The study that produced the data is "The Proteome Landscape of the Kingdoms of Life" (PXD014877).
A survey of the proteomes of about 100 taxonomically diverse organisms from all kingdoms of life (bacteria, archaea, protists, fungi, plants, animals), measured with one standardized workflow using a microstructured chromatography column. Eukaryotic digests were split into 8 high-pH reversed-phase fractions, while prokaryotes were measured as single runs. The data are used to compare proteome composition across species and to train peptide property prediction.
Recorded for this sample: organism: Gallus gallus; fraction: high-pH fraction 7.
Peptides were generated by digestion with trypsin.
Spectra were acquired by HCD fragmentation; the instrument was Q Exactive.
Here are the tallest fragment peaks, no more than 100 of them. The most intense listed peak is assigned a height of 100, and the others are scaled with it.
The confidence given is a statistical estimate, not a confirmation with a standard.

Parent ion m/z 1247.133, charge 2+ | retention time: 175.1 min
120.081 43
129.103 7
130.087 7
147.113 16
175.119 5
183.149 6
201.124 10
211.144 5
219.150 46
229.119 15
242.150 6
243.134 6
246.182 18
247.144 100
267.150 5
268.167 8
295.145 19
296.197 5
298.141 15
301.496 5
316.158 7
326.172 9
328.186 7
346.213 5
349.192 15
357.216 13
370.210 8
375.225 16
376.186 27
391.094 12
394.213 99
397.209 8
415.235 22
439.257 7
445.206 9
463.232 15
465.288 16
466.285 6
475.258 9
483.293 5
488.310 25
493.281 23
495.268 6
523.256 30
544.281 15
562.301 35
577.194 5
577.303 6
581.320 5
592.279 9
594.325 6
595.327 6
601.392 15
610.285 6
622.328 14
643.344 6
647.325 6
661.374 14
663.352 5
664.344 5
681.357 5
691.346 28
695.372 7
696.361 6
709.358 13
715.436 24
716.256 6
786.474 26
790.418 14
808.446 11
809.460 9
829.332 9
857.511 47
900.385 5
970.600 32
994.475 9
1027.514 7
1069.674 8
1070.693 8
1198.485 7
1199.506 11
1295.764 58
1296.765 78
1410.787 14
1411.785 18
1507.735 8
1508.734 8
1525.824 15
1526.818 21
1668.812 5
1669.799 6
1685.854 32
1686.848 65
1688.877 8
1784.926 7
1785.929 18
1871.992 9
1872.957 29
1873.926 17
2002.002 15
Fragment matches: [(247.144, "b2"), (394.213, "b3"), (1296.765, "y12 13C"), (1295.764, "y12"), (857.511, "y8"), (219.150, "a2"), (120.081, "immonium F"), (1685.854, "y15"), (970.600, "y9"), (523.256, "int FFVE"), (691.346, "b6-18"), (376.186, "int FVE"), (786.474, "y7"), (488.310, "y4"), (715.436, "y6"), (493.281, "b4"), (1526.818, "y14 13C"), (295.145, "int FF"), (246.182, "y2"), (1411.785, "y13 13C"), (375.225, "y3"), (147.113, "y1"), (465.288, "a4"), (1525.824, "y14"), (229.119, "int VE"), (601.392, "y5"), (1410.787, "y13"), (622.328, "b5"), (790.418, "b7-18"), (709.358, "b6"), (357.216, "y3-18"), (391.094, "int C[Carbamidomethyl]DD"), (201.124, "int VE-28"), (326.172, "int PEV"), (1069.674, "y10"), (370.210, "int IAAN"), (129.103, "y1-18"), (1784.926, "y16"), (130.087, "y1-17"), (439.257, "int PEVI"), (243.134, "int LE"), (267.150, "int FF-28"), (1668.812, "y15-17")]
Ranked matches:
1. VFFVESVC[Carbamidomethyl]DDPEVIAANILEVK - 99%
PTMs: carbamidomethylation on C8
Calculated mass: 2492.2509 Da
Backbone bonds with an ion: 19 of 21
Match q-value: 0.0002
Order not shown by the fragments: V1-F2, P11-E12